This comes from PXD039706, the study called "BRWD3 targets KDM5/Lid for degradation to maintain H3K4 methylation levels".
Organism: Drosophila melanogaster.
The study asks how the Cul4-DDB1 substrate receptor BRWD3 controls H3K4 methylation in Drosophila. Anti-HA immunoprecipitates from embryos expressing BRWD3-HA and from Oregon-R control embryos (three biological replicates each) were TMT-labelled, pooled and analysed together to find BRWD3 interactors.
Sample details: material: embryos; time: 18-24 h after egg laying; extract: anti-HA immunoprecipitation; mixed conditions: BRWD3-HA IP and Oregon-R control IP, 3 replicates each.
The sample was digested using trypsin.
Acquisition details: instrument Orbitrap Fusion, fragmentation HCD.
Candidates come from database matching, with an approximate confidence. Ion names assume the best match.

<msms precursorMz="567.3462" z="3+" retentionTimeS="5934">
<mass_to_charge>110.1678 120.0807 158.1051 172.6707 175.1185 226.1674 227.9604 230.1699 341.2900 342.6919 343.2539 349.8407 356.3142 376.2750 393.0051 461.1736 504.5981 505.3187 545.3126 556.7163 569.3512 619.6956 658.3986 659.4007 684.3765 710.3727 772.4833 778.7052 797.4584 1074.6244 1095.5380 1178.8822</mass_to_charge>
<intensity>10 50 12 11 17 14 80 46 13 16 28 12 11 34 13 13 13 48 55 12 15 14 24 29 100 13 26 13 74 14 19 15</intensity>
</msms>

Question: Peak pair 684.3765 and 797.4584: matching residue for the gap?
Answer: The observed gap, 113.0819, agrees with the residue mass of leucine or isoleucine (L/I), 113.0841.

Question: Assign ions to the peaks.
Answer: {"376.2750": "y1", "505.3187": "y2", "343.2539": "b1", "569.3512": "b3", "684.3765": "b4", "797.4584": "b5", "772.4833": "y5-18", "230.1699": "intact tag"}

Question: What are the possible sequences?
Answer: (tmt)-LPEDLLATLEK(tmt), probability 0.99

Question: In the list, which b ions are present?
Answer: b1, b3, b4 and b5.

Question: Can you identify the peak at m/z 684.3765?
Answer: The peak at m/z 684.3765 is b4: the first 4 residues (LPED), charge 1+.

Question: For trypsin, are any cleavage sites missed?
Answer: The peptide contains none.